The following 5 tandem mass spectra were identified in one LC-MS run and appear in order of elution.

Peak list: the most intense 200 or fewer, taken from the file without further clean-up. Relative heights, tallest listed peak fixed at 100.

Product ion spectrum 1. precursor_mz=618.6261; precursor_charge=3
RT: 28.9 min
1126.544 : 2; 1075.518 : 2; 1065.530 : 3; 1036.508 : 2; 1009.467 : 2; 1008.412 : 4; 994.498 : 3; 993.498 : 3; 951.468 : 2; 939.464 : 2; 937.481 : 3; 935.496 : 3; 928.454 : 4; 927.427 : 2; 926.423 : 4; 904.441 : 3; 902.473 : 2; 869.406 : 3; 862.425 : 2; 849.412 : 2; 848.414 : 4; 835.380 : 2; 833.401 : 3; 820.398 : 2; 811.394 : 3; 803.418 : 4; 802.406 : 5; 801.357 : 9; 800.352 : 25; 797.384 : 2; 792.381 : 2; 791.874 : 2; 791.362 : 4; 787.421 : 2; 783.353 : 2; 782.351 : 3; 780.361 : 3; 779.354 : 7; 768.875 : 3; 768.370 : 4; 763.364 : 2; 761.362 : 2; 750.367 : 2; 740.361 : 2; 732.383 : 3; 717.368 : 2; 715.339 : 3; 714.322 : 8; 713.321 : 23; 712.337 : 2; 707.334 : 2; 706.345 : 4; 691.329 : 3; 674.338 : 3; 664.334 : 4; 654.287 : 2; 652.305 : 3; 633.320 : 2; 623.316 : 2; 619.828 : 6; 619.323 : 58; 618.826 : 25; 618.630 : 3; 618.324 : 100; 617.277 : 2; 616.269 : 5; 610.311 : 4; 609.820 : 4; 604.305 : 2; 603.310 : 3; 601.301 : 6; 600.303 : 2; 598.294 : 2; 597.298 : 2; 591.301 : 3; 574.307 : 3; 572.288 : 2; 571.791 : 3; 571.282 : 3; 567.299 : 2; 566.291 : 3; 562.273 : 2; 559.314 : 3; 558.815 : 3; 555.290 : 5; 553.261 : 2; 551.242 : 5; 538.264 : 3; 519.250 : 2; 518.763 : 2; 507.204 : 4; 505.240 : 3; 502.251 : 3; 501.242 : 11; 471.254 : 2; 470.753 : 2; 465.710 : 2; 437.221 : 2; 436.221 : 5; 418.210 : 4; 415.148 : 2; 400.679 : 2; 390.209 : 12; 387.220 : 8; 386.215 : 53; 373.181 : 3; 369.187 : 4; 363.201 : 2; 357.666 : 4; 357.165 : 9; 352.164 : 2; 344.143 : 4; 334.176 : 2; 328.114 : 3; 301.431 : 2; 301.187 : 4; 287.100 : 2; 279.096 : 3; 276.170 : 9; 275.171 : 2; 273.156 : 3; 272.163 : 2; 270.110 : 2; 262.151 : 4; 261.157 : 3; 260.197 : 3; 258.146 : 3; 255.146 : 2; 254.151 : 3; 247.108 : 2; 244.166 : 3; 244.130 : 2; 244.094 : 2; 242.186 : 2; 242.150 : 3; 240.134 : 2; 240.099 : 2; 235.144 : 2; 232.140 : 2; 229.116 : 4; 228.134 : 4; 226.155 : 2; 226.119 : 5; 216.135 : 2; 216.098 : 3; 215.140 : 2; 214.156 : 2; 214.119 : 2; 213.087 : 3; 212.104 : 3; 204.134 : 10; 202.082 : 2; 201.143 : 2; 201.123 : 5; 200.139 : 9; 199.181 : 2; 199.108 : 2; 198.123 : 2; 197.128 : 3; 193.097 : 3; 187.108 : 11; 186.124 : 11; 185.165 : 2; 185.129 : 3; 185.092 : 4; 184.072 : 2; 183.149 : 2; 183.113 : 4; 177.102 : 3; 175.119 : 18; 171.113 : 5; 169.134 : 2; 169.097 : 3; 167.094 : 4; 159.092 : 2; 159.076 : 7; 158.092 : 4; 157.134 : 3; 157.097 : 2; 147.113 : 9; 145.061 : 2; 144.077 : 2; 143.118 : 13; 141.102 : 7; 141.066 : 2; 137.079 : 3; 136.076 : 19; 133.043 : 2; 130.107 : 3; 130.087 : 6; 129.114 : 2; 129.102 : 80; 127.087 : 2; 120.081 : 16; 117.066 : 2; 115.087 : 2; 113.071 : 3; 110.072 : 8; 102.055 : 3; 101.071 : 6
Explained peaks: 175.119 [y1], 386.215 [y3], 501.242 [y4], 616.269 [y5], 713.321 [y6], 357.165 [y6++], 800.352 [y7], 400.679 [y7++], 928.454 [y8], 1075.518 [y9], 538.264 [y9++], 652.305 [y11++], 791.362 [y13++], 145.061 [b2], 273.156 [b3], 436.221 [b4], 551.242 [b5], 664.334 [b6], 779.354 [b7], 926.423 [b8], 571.282 [b10++], 158.092 [y1-NH3], 369.187 [y3-NH3], 782.351 [y7-H2O], 255.146 [b3-H2O], 418.210 [b4-H2O], 1036.508 [b9-H2O], 518.763 [b9-H2O++], 519.250 [b9-NH3++], 562.273 [b10-H2O++], 117.066 [a2], 618.630 [prec+++], 328.114 [PDD internal], 344.143 [DLD internal], 363.201 [FKS internal], 415.148 [SPDD internal], 120.081 [imm. F], 129.114 [imm. R], 136.076 [imm. Y], 137.079 [imm. Y M+1], 357.666 [y6++ M+1], 387.220 [y3 M+1], 437.221 [b4 M+1], 617.277 [y5 M+1], 714.322 [y6 M+1], 780.361 [b7 M+1], 783.353 [y7-H2O M+1], 801.357 [y7 M+1], 927.427 [b8 M+1]
Putative peptide: SGKYDLDFKSPDDPNR (99%)

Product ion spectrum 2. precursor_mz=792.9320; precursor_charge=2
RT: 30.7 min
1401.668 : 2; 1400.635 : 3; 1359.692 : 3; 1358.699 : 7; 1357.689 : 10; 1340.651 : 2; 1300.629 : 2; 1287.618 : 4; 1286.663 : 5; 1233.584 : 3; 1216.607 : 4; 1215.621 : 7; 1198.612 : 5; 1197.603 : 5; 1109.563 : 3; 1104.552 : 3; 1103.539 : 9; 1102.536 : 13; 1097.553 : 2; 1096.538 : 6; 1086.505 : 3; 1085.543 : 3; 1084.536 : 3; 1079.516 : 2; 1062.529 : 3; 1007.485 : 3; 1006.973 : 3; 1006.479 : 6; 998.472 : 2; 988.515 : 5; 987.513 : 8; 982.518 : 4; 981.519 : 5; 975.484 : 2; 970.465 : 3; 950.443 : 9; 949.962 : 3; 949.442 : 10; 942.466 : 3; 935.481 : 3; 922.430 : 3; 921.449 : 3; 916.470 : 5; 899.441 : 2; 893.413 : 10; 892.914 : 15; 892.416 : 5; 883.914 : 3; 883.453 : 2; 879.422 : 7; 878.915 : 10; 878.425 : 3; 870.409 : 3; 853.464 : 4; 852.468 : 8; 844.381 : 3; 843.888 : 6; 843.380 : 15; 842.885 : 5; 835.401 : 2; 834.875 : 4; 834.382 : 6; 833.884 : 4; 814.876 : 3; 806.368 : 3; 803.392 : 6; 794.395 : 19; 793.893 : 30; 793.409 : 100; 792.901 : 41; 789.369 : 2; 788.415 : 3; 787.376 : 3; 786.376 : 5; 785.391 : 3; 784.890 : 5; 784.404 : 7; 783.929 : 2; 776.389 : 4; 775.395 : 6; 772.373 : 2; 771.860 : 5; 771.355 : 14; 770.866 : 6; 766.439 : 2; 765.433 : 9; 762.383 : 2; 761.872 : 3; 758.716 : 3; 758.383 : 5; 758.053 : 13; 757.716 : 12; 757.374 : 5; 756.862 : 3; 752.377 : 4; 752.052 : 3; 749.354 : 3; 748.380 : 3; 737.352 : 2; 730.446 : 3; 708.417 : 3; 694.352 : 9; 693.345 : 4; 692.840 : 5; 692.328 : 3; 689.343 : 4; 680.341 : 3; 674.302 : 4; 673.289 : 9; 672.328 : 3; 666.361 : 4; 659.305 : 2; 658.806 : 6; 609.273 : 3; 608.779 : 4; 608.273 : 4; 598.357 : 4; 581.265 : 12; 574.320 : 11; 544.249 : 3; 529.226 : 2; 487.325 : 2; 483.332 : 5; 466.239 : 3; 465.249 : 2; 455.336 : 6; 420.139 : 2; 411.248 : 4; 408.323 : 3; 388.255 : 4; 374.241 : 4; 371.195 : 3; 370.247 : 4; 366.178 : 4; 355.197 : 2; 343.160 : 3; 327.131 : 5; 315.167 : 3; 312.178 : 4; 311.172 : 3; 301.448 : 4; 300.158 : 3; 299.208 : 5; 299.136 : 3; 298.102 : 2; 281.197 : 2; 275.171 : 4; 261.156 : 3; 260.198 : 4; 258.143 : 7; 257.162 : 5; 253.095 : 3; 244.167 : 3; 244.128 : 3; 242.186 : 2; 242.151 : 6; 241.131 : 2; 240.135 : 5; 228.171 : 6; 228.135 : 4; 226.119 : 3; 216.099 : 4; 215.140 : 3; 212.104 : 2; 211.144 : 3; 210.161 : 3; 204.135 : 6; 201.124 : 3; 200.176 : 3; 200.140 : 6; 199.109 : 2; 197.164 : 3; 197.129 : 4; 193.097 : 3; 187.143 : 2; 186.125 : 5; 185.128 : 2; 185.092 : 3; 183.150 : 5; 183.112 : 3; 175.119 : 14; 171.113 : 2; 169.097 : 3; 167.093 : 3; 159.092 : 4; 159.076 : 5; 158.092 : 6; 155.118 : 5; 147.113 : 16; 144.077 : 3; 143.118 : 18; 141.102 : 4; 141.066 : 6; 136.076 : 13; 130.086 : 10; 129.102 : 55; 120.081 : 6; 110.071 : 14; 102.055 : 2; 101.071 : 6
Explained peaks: 147.113 [y1], 275.171 [y2], 388.255 [y3], 574.320 [y5], 689.343 [y6], 803.392 [y7], 916.470 [y8], 987.513 [y9], 1102.536 [y10], 1215.621 [y11], 1286.663 [y12], 1357.689 [y13], 228.171 [b2], 299.208 [b3], 370.247 [b4], 483.332 [b5], 598.357 [b6], 1197.603 [b12], 129.102 [y1-H2O], 130.086 [y1-NH3], 257.162 [y2-H2O], 258.143 [y2-NH3], 672.328 [y6-NH3], 899.441 [y8-NH3], 1084.536 [y10-H2O], 1198.612 [y11-NH3], 1340.651 [y13-NH3], 210.161 [b2-H2O], 211.144 [b2-NH3], 281.197 [b3-H2O], 200.176 [a2], 455.336 [a5], 783.929 [prec-H2O++], 242.151 [VAA internal], 300.158 [AID internal], 343.160 [LND internal], 371.195 [ELQ internal], 101.071 [imm. Q], 102.055 [imm. E], 988.515 [y9 M+1], 1085.543 [y10-H2O M+1], 1103.539 [y10 M+1], 1104.552 [y10 M+2], 1358.699 [y13 M+1], 1359.692 [y13 M+2]
Putative peptide: KVAAIDALNDGELQK (99%)

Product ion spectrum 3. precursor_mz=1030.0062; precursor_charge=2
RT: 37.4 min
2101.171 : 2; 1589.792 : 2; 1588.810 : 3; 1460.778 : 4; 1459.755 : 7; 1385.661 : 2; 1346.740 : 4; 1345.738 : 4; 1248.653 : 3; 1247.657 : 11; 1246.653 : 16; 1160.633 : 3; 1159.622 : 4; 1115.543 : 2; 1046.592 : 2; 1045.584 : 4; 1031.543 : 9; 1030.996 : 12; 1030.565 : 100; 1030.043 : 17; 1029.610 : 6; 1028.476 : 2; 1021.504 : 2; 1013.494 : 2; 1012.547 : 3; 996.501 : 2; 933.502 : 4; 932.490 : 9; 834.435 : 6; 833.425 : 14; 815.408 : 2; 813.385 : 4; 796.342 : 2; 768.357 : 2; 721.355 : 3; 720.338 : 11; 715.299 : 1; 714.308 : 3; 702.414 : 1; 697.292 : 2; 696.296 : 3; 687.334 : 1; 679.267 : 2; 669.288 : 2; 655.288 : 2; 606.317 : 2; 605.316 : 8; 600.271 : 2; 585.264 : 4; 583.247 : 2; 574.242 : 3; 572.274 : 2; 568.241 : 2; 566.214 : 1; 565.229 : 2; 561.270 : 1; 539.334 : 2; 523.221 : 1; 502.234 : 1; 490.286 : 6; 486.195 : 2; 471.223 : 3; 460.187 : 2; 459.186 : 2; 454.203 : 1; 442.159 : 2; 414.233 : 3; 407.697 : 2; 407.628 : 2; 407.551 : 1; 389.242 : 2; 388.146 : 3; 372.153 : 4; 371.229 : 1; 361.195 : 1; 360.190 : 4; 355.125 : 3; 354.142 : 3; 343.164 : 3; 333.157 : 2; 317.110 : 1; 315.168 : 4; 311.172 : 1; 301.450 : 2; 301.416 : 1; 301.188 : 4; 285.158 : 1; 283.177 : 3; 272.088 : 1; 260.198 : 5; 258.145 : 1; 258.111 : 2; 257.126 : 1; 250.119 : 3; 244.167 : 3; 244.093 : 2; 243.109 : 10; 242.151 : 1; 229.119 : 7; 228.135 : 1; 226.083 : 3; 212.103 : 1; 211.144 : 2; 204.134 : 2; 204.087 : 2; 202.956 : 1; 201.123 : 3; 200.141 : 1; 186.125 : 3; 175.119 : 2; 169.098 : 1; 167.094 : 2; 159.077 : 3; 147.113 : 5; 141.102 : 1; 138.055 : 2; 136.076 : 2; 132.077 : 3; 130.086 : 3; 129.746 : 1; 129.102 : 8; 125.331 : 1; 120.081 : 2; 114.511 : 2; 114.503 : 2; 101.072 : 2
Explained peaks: 147.113 [y1], 260.198 [y2], 389.242 [y3], 490.286 [y4], 605.316 [y5], 720.338 [y6], 833.425 [y7], 932.490 [y8], 1045.584 [y9], 1159.622 [y10], 1246.653 [y11], 1345.738 [y12], 1459.755 [y13], 1588.810 [y14], 229.119 [b2], 343.164 [b3], 471.223 [b4], 600.271 [b5], 714.308 [b6], 813.385 [b7], 129.102 [y1-H2O], 130.086 [y1-NH3], 371.229 [y3-H2O], 815.408 [y7-H2O], 454.203 [b4-NH3], 583.247 [b5-NH3], 696.296 [b6-H2O], 796.342 [b7-NH3], 201.123 [a2], 315.168 [a3], 1021.504 [prec-NH3++], 200.141 [NL-CO internal], 226.083 [EN-H2O internal], 228.135 [NL internal], 243.109 [NQ internal], 244.093 [EN internal], 258.111 [QE internal], 354.142 [ENQ-H2O internal], 372.153 [ENQ internal], 414.233 [VSNL internal], 486.195 [NQEN internal], 101.072 [imm. Q], 606.317 [y5 M+1], 834.435 [y7 M+1], 1046.592 [y9 M+1], 1160.633 [y10 M+1], 1247.657 [y11 M+1], 1248.653 [y11 M+2], 1346.740 [y12 M+1]
Putative peptide: VENQENVSNLVIDDTELK (90%)

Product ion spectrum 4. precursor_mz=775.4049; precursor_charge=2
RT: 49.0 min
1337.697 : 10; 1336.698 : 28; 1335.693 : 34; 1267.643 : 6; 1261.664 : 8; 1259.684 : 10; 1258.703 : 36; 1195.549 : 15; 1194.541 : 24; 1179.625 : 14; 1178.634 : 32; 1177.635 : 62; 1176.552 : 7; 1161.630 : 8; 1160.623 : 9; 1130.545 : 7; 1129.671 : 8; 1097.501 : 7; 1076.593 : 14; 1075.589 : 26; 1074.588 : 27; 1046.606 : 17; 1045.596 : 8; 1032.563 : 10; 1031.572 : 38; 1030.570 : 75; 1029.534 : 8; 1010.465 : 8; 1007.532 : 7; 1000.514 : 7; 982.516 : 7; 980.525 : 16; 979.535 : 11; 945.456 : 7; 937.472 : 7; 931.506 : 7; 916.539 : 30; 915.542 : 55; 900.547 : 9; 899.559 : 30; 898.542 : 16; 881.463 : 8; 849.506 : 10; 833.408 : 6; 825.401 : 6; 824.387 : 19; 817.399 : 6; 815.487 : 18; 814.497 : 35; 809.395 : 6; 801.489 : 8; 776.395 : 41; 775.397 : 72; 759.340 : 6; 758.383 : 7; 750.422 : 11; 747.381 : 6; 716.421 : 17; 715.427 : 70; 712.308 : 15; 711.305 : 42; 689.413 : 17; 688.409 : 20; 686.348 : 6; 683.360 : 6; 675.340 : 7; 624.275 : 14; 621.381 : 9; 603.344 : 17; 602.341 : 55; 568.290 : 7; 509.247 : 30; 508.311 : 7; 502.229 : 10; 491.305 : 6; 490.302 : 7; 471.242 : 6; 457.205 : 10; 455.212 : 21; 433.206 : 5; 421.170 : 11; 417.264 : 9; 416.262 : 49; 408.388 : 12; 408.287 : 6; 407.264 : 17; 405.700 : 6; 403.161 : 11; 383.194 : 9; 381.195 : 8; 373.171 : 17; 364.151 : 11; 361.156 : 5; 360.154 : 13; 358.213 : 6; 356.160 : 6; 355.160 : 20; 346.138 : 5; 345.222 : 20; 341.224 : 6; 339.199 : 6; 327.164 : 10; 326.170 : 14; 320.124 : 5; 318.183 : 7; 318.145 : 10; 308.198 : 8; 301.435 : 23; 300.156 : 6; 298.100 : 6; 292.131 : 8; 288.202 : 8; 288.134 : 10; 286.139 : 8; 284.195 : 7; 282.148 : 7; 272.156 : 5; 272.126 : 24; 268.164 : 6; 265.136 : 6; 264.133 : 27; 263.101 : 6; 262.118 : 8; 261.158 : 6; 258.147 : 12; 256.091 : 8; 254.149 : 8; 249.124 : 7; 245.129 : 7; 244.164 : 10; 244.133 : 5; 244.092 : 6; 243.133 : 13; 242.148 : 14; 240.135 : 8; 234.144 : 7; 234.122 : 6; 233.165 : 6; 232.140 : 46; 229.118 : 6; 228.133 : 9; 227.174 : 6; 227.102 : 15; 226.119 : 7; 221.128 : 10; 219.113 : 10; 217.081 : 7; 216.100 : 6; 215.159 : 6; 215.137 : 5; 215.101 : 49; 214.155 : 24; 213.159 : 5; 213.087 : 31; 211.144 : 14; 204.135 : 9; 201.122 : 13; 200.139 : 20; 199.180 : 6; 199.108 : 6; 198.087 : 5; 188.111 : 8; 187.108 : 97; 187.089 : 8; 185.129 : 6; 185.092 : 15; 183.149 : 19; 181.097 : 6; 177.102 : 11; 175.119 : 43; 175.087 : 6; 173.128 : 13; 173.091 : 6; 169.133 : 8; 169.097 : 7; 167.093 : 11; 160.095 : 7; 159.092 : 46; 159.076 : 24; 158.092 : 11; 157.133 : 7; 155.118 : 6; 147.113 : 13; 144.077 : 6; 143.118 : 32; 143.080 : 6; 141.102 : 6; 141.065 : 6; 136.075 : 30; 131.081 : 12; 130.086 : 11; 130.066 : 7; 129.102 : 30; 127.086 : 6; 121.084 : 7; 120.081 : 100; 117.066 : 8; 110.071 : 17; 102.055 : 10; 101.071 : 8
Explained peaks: 175.119 [y1], 232.140 [y2], 345.222 [y3], 416.262 [y4], 602.341 [y5], 715.427 [y6], 814.497 [y7], 915.542 [y8], 1030.570 [y9], 1177.635 [y10], 1335.693 [y12], 215.101 [b2], 272.126 [b3], 373.171 [b4], 158.092 [y1-NH3], 1160.623 [y10-NH3], 1261.664 [y11-NH3], 355.160 [b4-H2O], 502.229 [b5-H2O], 187.108 [a2], 244.133 [a3], 131.081 [GT-CO internal], 141.065 [GT-H2O internal], 157.133 [AI-CO internal], 159.076 [GT internal], 173.128 [TV-CO internal], 185.129 [AI internal], 201.122 [TV internal], 213.159 [VL internal], 217.081 [DT internal], 221.128 [TF-CO internal], 240.135 [VGT-H2O internal], 242.148 [AIG internal], 249.124 [TF internal], 258.147 [VGT internal], 263.101 [FD internal], 346.138 [TFD-H2O internal], 364.151 [TFD internal], 421.170 [GTFD internal], 120.081 [imm. F], 159.092 [imm. W], 121.084 [imm. F M+1], 160.095 [imm. W M+1], 188.111 [a2 M+1], 356.160 [b4-H2O M+1], 417.264 [y4 M+1], 603.344 [y5 M+1], 916.539 [y8 M+1], 1031.572 [y9 M+1], 1161.630 [y10-NH3 M+1], 1178.634 [y10 M+1], 1336.698 [y12 M+1], 1337.697 [y12 M+2]
Putative peptide: DVGTFDTVLWAIGR (99%)

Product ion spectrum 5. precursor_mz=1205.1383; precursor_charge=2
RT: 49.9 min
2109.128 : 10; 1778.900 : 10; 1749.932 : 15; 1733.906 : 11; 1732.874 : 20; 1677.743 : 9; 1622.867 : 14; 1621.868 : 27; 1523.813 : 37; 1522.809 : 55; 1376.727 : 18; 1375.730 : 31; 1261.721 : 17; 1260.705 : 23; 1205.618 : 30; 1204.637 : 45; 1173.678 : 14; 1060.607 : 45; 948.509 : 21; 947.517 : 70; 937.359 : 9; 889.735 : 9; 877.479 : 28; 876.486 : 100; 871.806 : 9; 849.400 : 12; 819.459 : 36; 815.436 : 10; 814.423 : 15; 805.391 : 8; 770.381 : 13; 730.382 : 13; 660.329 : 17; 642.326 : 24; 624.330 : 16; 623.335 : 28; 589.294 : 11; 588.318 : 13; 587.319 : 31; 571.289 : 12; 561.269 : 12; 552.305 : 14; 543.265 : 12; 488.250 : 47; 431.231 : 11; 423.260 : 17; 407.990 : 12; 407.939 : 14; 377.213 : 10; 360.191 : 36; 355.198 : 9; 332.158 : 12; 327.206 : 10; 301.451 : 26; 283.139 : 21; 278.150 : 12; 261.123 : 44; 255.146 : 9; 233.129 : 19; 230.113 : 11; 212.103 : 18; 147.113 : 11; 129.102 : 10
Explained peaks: 147.113 [y1], 423.260 [y3], 552.305 [y4], 623.335 [y5], 819.459 [y7], 876.486 [y8], 947.517 [y9], 1060.607 [y10], 1173.678 [y11], 1260.705 [y12], 1375.730 [y13], 1522.809 [y14], 1621.868 [y15], 1749.932 [y16], 2109.128 [y19], 230.113 [b3], 561.269 [b6], 660.329 [b7], 129.102 [y1-H2O], 212.103 [b3-H2O], 283.139 [b4-H2O], 543.265 [b6-H2O], 642.326 [b7-H2O], 770.381 [b8-H2O], 233.129 [PY-CO internal], 261.123 [PY internal], 332.158 [APY internal], 360.191 [PYV internal], 488.250 [PYVQ internal], 587.319 [PYVQV internal], 588.318 [PYVQV internal M+1], 1376.727 [y13 M+1], 1523.813 [y14 M+1], 1622.867 [y15 M+1]
Putative peptide: AGTAPYVQVFDSLLAGPVAEYLK (99%)

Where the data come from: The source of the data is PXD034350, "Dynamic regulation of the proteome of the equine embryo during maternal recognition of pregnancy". Origin (species): Equus caballus. The digesting enzyme was trypsin. Acquired on Q Exactive HF with HCD.